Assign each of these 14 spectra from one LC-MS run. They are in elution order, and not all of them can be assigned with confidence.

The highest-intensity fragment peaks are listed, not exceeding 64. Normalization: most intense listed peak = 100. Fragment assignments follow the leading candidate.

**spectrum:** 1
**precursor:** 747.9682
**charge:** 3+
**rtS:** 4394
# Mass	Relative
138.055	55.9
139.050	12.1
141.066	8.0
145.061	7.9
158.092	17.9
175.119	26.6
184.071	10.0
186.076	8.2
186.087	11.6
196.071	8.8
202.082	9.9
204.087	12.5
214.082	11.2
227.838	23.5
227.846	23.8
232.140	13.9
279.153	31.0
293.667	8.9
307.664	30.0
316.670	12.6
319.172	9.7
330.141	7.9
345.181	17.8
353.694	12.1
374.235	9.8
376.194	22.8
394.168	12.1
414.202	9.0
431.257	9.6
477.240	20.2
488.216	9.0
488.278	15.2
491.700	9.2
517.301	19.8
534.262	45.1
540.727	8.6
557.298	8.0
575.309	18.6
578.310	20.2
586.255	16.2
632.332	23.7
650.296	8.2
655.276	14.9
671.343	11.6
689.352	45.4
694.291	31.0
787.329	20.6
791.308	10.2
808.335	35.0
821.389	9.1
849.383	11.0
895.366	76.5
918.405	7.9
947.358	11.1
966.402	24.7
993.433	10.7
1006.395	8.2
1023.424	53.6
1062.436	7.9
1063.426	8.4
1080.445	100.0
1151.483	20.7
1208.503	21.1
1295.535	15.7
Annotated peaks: y1+ (175.119), y2+ (232.140), y3+ (319.172), y4+ (376.194), y5+ (477.240), y6+ (534.262), y7+ (694.291), y8+ (808.335), y9+ (895.366), y10+ (966.402), y11+ (1023.424), y12+ (1080.445), y12++ (540.727), y13+ (1151.483), y14+ (1208.503), y15+ (1295.535), b3+ (586.255), b6+ (787.329), b7+ (947.358), y1-NH3+ (158.092), y8-NH3+ (791.308), y11-NH3+ (1006.395), y12-H2O+ (1062.436), y12-NH3+ (1063.426), b2-H3PO4+ (431.257), b3-H3PO4+ (488.278), b4-H3PO4+ (575.309), b4-H2O+ (655.276), b5-H3PO4+ (632.332), b6-H3PO4+ (689.352), b7-H3PO4+ (849.383), b9-H3PO4+ (993.433), internal GS (145.061), internal SN-H2O (184.071), internal GAG (186.087), internal SN (202.082), internal GASN (330.141)
Best hit: [TMTpro]-S[Phospho]GGSGGC[Carbamidomethyl]SGAGGASNC[Carbamidomethyl]GTGSGR (almost certain, 99%)

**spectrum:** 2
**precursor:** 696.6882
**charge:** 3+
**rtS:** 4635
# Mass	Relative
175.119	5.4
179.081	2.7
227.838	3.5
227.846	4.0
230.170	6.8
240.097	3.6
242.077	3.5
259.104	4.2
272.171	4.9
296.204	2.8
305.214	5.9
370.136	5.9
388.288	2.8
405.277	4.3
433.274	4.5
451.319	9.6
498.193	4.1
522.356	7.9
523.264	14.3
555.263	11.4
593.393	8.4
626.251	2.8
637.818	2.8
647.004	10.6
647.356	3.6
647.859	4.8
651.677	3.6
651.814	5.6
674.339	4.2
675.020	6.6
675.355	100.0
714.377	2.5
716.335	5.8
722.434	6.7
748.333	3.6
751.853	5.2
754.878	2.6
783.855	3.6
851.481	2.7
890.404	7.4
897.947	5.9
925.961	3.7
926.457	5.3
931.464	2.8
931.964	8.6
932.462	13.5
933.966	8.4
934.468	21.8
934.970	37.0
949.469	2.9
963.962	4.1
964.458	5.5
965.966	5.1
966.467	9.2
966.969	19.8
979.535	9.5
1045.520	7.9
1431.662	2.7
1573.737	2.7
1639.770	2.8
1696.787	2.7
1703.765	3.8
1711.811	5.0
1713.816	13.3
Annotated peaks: y1+ (451.319), y2+ (522.356), y3+ (593.393), y4+ (722.434), y5+ (851.481), y6+ (979.535), y10++ (754.878), b1+ (433.274), b6++ (555.263), b9++ (748.333), b10++ (783.855), b6-CH4SO+ (1045.520), b9-CH4SO+ (1431.662), b11-CH4SO+ (1573.737), a1+ (405.277), p-CH4SO+++ (675.355), tag ion (305.214)
Best hit: [TMTpro]-QM[Oxidation]REEDQEEAAK[TMTpro] (highly likely, 90%)

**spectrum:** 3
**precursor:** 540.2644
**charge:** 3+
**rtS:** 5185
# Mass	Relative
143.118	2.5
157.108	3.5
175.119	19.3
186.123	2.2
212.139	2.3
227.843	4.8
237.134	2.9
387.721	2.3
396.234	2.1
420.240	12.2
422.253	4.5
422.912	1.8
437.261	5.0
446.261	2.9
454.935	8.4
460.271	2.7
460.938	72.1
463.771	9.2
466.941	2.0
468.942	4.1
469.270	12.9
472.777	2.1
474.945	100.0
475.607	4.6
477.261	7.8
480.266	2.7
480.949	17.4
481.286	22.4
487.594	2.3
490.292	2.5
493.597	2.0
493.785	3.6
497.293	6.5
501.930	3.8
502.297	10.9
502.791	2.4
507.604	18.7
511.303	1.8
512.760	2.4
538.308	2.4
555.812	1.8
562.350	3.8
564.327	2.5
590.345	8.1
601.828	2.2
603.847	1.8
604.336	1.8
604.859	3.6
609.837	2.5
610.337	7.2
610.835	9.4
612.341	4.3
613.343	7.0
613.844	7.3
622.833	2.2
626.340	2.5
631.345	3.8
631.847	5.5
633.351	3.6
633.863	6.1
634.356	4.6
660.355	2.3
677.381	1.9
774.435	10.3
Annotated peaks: y1+ (175.119), b1+ (420.240), b2+ (477.261), b3+ (590.345), b5++ (422.253), b6++ (512.760), y1-H2O+ (157.108), y4-H3PO4+ (497.293), b6-H3PO4++ (463.771), a3+ (562.350), p-H3PO4+++ (507.604)
Best hit: [TMTpro]-DGLPRT[Phospho]PS[Phospho]RR (almost certain, 99%)

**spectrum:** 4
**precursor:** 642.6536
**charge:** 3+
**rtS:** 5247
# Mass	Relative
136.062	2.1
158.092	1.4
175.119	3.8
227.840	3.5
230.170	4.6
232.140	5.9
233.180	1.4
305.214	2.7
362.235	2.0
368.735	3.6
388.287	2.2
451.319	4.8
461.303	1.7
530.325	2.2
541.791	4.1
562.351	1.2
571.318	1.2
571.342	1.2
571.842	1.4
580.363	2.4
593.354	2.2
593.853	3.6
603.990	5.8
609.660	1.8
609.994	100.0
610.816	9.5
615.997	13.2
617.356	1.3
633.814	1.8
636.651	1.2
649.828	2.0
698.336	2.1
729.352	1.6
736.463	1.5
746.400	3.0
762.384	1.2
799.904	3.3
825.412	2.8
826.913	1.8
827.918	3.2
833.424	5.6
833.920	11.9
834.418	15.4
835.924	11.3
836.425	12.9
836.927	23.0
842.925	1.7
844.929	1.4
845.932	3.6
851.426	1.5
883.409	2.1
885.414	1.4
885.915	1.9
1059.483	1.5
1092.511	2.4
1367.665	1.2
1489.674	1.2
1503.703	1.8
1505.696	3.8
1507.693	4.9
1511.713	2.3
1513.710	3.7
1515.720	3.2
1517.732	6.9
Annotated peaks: y1+ (451.319), y2+ (580.363), y3+ (736.463), y3++ (368.735), y7++ (541.791), y9++ (649.828), b1+ (362.235), b2+ (461.303), y2-H2O+ (562.351), y10-H3PO4+ (1367.665), b3-H3PO4+ (530.325), b4-H3PO4+ (617.356), b5-H3PO4+ (746.400), b6-H3PO4+ (833.424), b9-H3PO4+ (1092.511), p-H3PO4+++ (609.994), p-H2O+++ (636.651), tag ion (305.214)
Best hit: [TMTpro]-GVS[Phospho]SESSGDREK[TMTpro] (highly likely, 95%)

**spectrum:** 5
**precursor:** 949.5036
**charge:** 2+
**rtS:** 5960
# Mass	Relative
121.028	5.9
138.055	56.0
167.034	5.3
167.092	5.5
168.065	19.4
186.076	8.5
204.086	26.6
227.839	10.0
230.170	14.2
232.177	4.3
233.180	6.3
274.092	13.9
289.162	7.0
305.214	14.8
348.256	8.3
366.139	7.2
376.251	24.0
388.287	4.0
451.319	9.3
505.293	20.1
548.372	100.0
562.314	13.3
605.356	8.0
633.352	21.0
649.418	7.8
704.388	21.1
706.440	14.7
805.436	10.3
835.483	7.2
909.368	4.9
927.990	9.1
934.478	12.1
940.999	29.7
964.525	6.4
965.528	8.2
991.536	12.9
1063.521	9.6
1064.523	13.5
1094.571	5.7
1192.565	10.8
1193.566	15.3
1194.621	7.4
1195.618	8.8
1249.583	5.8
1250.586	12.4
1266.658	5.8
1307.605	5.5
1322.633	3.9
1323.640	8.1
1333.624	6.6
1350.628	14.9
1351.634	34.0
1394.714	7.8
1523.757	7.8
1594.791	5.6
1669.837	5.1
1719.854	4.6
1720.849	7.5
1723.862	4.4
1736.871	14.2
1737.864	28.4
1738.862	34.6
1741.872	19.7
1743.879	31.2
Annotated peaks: y1+ (451.319), y2+ (548.372), y3+ (649.418), y4+ (706.440), y5+ (835.483), y6+ (964.525), y8+ (1194.621), b1+ (376.251), b2+ (505.293), b3+ (562.314), b4+ (633.352), b5+ (704.388), b6+ (805.436), b7+ (934.478), b8+ (1063.521), b9+ (1192.565), b10+ (1249.583), b11+ (1350.628), a1+ (348.256), a4+ (605.356), a11+ (1322.633), tag ion (305.214), b9+ iso1 (1193.566), y8+ iso1 (1195.618)
Best hit: [TMTpro]-AEGAATEEEGTPK[TMTpro] (almost certain, 99%)

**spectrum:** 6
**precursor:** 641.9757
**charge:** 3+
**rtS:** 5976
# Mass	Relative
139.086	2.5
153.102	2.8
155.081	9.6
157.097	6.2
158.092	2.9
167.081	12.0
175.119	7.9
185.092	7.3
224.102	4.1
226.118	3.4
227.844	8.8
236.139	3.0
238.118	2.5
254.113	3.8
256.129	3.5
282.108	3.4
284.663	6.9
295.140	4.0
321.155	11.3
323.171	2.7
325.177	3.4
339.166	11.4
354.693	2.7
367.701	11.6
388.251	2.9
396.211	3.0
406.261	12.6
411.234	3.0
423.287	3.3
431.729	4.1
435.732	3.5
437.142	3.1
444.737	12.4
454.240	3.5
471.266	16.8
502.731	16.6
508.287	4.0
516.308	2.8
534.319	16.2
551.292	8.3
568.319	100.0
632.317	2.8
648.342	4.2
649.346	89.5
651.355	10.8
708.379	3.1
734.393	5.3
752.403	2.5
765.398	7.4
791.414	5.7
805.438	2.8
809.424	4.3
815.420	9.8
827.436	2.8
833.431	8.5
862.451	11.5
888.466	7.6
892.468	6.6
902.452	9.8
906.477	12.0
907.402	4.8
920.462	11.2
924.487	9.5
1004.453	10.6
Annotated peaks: y1+ (175.119), y4+ (471.266), y4++ (236.139), y5+ (568.319), y5++ (284.663), y8+ (907.402), y9+ (1004.453), y9++ (502.731), b1+ (406.261), b2+ (534.319), b3+ (649.346), b5+ (833.431), b6+ (920.462), y1-NH3+ (158.092), y4-NH3+ (454.240), y5-NH3+ (551.292), y6-H3PO4+ (651.355), y7-H3PO4+ (752.403), y8-H3PO4+ (809.424), y9-H3PO4+ (906.477), b2-H2O+ (516.308), b3-NH3+ (632.317), b5-H2O+ (815.420), b6-H2O+ (902.452), a5+ (805.438), a6+ (892.468), internal PG (155.081), internal PS-CO (157.097), internal PS-H2O (167.081), internal PS (185.092), internal PQ (226.118), internal PGT-H2O (238.118), internal PGT (256.129), internal PPQ (323.171), internal PGTT[Phospho] (437.142)
Best hit: [TMTpro]-TQDPSSPGTT[Phospho]PPQAR (highly likely, 95%)

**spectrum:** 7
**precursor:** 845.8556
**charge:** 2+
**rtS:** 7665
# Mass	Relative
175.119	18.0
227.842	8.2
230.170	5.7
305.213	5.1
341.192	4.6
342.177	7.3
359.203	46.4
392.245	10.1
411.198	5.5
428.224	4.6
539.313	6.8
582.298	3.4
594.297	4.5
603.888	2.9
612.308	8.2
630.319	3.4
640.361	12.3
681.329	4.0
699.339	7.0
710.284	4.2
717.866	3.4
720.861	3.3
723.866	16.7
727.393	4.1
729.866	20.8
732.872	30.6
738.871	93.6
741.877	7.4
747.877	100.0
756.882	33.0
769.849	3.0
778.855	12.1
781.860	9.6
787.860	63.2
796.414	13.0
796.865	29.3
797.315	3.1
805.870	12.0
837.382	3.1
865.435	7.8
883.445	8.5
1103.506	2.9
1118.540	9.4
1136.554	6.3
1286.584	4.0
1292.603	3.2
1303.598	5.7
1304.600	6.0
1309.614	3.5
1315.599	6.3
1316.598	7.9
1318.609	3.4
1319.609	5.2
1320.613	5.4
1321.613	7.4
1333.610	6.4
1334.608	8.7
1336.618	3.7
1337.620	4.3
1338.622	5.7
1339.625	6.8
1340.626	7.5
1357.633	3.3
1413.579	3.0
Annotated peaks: y1+ (175.119), y3+ (359.203), y6+ (710.284), y7+ (797.315), b1+ (392.245), b2+ (539.313), b3+ (640.361), b4+ (727.393), y3-H2O+ (341.192), y3-NH3+ (342.177), y4-H3PO4+ (428.224), y6-H3PO4+ (612.308), y7-H3PO4+ (699.339), b5-H3PO4+ (796.414), b6-H3PO4+ (883.445), p-H3PO4++ (796.865), tag ion (305.213)
Best hit: [TMTpro]-SFTSS[Phospho]SPSS[Phospho]PSR (highly likely, 95%)

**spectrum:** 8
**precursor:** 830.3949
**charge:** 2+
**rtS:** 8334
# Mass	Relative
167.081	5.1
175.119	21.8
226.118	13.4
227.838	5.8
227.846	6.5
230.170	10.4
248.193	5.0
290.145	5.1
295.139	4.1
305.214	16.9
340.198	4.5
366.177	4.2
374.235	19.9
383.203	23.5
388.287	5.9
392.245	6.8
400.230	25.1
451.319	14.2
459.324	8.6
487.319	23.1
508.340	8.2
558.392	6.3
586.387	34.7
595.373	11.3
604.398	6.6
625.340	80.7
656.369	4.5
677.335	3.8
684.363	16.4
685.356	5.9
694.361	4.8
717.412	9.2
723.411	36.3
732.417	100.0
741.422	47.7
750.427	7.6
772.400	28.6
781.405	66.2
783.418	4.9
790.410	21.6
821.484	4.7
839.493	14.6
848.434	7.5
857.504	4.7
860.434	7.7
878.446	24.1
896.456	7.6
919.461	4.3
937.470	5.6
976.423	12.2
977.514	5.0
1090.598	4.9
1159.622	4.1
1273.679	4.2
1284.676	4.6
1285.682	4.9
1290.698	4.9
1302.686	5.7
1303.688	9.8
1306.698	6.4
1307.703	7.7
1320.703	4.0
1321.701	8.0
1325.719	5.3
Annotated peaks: y1+ (175.119), y3+ (400.230), y5+ (625.340), y8+ (976.423), b3+ (684.363), y3-NH3+ (383.203), y6-H3PO4+ (694.361), y8-H3PO4+ (878.446), y9-H3PO4+ (977.514), y10-H3PO4+ (1090.598), b2-H3PO4+ (487.319), b3-H3PO4+ (586.387), b6-H3PO4+ (937.470), a3+ (656.369), tag ion (305.214)
Best hit: [TMTpro]-S[Phospho]IVPSS[Phospho]PQPQR (almost certain, 98%)

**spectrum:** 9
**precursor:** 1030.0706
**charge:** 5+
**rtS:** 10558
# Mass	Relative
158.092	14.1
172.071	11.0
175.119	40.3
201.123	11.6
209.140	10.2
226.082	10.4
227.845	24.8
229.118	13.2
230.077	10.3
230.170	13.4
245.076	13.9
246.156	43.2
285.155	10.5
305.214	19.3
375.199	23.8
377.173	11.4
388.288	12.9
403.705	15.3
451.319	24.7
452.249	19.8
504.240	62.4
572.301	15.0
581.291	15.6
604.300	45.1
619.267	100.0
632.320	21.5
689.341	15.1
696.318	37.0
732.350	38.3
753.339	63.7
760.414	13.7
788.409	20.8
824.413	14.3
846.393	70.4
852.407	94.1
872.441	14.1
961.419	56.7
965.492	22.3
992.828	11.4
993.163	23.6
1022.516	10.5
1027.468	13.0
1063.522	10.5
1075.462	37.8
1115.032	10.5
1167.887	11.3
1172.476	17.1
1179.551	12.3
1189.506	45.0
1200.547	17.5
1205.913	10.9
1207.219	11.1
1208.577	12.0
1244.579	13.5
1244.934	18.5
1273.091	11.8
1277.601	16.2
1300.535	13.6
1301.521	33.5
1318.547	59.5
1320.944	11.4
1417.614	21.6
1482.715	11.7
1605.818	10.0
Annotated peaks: y1+ (175.119), y2+ (246.156), y3+ (375.199), y4+ (504.240), y5+ (619.267), y6+ (732.350), y7+ (846.393), y8+ (961.419), y9+ (1075.462), y10+ (1189.506), y11+ (1318.547), y12+ (1417.614), b1+ (452.249), b2+ (581.291), y1-NH3+ (158.092), y10-NH3+ (1172.476), y11-H2O+ (1300.535), y11-NH3+ (1301.521), internal NG (172.071), internal VE-CO (201.123), internal VE (229.118), internal ND (230.077), internal ED (245.076), internal LGN (285.155), tag ion (305.214)
Best hit: [TMTpro]-M[Oxidation]ENGVLGNALEGVHVEEEEGEK[TMTpro]TEDES[Phospho]LVENNDNIDEEAR (more likely than not, 70%) / [TMTpro]-M[Oxidation]ENGVLGNALEGVHVEEEEGEK[TMTpro]T[Phospho]EDESLVENNDNIDEEAR (less likely, 15%)

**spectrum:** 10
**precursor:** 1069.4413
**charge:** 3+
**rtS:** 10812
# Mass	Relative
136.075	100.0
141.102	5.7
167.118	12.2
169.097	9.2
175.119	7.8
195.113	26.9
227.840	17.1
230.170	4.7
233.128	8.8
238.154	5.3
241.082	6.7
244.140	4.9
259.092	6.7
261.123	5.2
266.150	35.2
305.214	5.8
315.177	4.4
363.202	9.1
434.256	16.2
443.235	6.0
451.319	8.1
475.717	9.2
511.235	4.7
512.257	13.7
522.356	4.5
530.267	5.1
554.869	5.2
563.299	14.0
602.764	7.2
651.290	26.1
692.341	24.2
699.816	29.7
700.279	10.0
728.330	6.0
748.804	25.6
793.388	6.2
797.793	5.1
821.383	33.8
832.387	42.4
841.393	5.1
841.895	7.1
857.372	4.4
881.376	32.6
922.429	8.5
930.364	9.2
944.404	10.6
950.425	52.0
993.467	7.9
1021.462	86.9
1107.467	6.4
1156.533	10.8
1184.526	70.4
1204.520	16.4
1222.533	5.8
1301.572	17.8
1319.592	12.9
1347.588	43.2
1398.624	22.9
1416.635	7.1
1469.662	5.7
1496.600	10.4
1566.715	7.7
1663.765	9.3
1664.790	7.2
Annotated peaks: y1+ (175.119), y13++ (797.793), y16++ (930.364), b1+ (434.256), b2+ (563.299), b3+ (692.341), b4+ (821.383), b5+ (950.425), b6+ (1021.462), b7+ (1184.526), b8+ (1347.588), y2-H3PO4+ (244.140), y3-H3PO4+ (315.177), y4-H3PO4+ (443.235), y5-H3PO4+ (530.267), y12-H3PO4++ (700.279), y13-H3PO4+ (1496.600), y13-H3PO4++ (748.804), y16-H3PO4++ (881.376), a4+ (793.388), a5+ (922.429), a6+ (993.467), a7+ (1156.533), a8+ (1319.592), internal PA-CO (141.102), internal PP-CO (167.118), internal PA (169.097), internal PP (195.113), internal YP-CO (233.128), internal EE-H2O (241.082), internal EE (259.092), internal YP (261.123), internal PPA (266.150), internal PPAP (363.202), Y immonium (136.075), tag ion (305.214)
Best hit: [TMTpro]-EEEEEAYYPPAPPPYS[Phospho]ETDSQAS[Phospho]R (less likely, 35%) / [TMTpro]-EEEEEAYYPPAPPPYSET[Phospho]DSQAS[Phospho]R (less likely, 30%) / [TMTpro]-EEEEEAYYPPAPPPY[Phospho]SETDSQAS[Phospho]R (less likely, 30%)

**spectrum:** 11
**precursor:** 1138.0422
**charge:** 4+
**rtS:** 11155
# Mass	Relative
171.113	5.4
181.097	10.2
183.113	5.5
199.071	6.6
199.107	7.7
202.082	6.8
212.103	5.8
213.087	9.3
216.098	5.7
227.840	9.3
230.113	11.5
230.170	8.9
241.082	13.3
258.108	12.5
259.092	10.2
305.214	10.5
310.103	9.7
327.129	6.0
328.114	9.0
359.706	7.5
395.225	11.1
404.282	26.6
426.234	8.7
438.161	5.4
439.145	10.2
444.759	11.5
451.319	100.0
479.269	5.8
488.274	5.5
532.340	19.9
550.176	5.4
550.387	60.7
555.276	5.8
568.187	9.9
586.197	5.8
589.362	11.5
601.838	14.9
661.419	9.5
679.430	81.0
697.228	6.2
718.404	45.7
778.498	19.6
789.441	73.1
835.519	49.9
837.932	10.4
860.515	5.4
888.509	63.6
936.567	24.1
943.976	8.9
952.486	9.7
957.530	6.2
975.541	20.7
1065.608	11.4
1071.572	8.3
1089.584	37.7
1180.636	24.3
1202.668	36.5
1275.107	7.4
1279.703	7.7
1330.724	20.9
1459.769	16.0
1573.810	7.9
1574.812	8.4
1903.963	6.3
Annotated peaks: y1+ (451.319), y2+ (550.387), y3+ (679.430), y4+ (778.498), y5+ (835.519), y6+ (936.567), y7+ (1065.608), y8+ (1180.636), y9+ (1279.703), b1+ (404.282), b2+ (532.340), b3+ (589.362), b4+ (718.404), b5+ (789.441), b6+ (888.509), b7+ (975.541), b8+ (1089.584), b9+ (1202.668), b10+ (1330.724), b11+ (1459.769), b12+ (1573.810), b15+ (1903.963), y3-H2O+ (661.419), b7-H2O+ (957.530), b8-H2O+ (1071.572), a6+ (860.515), internal AV (171.113), internal TP-H2O (181.097), internal TP (199.107), internal SN (202.082), internal TQ-H2O (212.103), internal NT (216.098), internal TQ (230.113), internal EE-H2O (241.082), internal QE (258.108), internal EE (259.092), internal PTVQ (426.234), internal PTVQE (555.276), tag ion (305.214), b12+ iso1 (1574.812)
Best hit: [TMTpro]-VQGEAVSNIQENTQTPTVQEES[Phospho]EEEEVDETGVEVK[TMTpro] (about even, 60%) / [TMTpro]-VQGEAVSNIQENTQTPT[Phospho]VQEESEEEEVDETGVEVK[TMTpro] (less likely, 35%)

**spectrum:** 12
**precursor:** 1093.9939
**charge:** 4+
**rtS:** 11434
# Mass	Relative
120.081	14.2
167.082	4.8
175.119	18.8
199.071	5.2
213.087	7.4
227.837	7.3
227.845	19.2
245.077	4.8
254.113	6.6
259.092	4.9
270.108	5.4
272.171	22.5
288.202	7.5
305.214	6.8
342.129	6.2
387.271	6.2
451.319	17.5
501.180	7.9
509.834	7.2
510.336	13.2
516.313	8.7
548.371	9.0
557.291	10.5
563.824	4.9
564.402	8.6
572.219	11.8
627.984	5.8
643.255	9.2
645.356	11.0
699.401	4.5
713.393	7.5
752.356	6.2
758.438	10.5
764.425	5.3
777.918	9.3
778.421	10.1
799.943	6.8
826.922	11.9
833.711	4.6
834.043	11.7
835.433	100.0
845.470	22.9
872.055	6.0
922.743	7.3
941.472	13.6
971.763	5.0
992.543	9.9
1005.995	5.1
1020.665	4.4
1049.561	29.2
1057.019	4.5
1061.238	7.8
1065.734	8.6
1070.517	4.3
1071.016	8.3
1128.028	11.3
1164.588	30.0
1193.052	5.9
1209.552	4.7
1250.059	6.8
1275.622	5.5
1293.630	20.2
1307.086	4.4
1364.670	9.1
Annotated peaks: y1+ (175.119), y2+ (288.202), y3+ (387.271), y4+ (516.313), y5+ (645.356), y6+ (758.438), y7+ (845.470), y8+ (992.543), y9+ (1049.561), b6++ (563.824), b9++ (713.393), b10++ (777.918), b11++ (835.433), b11+++ (557.291), b13++ (941.472), b13+++ (627.984), b14++ (1005.995), b15++ (1070.517), b16++ (1128.028), b16+++ (752.356), b18++ (1250.059), b18+++ (833.711), b19++ (1307.086), y11-NH3+ (1275.622), b11-NH3++ (826.922), internal DP (213.087), internal ED (245.077), internal EE (259.092), internal EDP (342.129), F immonium (120.081), tag ion (305.214), b10++ iso1 (778.421), b18+++ iso1 (834.043), b15++ iso1 (1071.016)
Best hit: [TMTpro]-RPWRPEEAVEDPDEEDEDNTS[Phospho]EAENGFSLEEVLR (more likely than not, 65%) / [TMTpro]-RPWRPEEAVEDPDEEDEDNT[Phospho]SEAENGFSLEEVLR (less likely, 25%)

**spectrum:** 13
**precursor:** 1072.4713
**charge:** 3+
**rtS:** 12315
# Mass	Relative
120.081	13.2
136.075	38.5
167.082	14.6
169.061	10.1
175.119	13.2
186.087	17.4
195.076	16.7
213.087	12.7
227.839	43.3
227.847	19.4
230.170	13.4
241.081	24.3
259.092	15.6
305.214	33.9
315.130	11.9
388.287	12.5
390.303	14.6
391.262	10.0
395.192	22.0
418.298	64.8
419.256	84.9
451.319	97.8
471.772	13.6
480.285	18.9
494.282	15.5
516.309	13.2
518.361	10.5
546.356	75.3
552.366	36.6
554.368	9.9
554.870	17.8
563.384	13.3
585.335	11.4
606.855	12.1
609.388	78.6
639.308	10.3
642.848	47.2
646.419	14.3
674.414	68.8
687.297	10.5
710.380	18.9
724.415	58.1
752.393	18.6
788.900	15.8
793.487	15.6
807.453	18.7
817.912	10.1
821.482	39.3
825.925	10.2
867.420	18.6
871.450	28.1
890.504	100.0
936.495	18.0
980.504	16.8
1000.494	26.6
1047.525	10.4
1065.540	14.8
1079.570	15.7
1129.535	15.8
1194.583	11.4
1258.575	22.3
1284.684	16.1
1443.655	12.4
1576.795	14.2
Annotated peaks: y1+ (175.119), y5+ (639.308), y6+ (752.393), y7+ (867.420), y8+ (980.504), y9+ (1079.570), b1+ (419.256), b2+ (516.309), a1+ (391.262), Y immonium (136.075), tag ion (305.214)
Best hit: [TMTpro]-NPPPQDY[Phospho]ESDDDSYEVLDLTEYAR (about even, 55%) / [TMTpro]-NPPPQDYESDDDSY[Phospho]EVLDLTEYAR (less likely, 25%) / [TMTpro]-NPPPQDYES[Phospho]DDDSYEVLDLTEYAR (less likely, 5%)

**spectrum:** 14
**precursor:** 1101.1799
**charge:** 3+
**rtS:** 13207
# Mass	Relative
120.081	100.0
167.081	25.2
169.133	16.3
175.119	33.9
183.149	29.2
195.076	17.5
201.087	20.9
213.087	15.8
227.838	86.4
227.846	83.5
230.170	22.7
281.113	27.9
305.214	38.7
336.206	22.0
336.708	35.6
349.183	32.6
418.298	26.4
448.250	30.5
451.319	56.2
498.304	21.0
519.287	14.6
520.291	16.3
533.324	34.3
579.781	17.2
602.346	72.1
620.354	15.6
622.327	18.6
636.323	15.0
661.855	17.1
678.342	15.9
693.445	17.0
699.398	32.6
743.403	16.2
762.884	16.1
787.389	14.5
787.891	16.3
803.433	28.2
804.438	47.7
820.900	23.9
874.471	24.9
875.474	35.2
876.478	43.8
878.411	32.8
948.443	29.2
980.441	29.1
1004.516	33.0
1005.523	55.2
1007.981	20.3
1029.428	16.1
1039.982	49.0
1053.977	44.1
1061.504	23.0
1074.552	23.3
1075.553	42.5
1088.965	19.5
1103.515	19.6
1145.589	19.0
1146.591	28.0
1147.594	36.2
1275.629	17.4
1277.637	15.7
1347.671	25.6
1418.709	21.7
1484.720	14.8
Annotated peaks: y1+ (175.119), y3+ (349.183), y4+ (448.250), y5+ (519.287), y8+ (803.433), y9+ (874.471), y11+ (1074.552), y12+ (1145.589), b1+ (418.298), b2+ (533.324), b3-H3PO4+ (602.346), b4-H3PO4+ (699.398), tag ion (305.214)
Best hit: [TMTpro]-LDS[Phospho]PPPS[Phospho]PITEASEAAEAAEAGNLAVSSR (about even, 50%) / [TMTpro]-LDSPPPS[Phospho]PITEAS[Phospho]EAAEAAEAGNLAVSSR (less likely, 25%) / [TMTpro]-LDSPPPS[Phospho]PIT[Phospho]EASEAAEAAEAGNLAVSSR (less likely, 10%)

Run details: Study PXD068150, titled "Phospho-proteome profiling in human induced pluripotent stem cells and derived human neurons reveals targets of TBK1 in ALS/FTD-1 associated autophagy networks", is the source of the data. The sample originates from Homo sapiens. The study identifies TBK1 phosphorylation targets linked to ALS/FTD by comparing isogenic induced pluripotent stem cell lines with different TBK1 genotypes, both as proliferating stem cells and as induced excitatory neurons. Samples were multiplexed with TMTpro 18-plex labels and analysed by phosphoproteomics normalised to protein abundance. Experimental condition: method: TMTpro 18-plex, Orbitrap HCD MS2. Protease: trypsin. Dissociation method: HCD.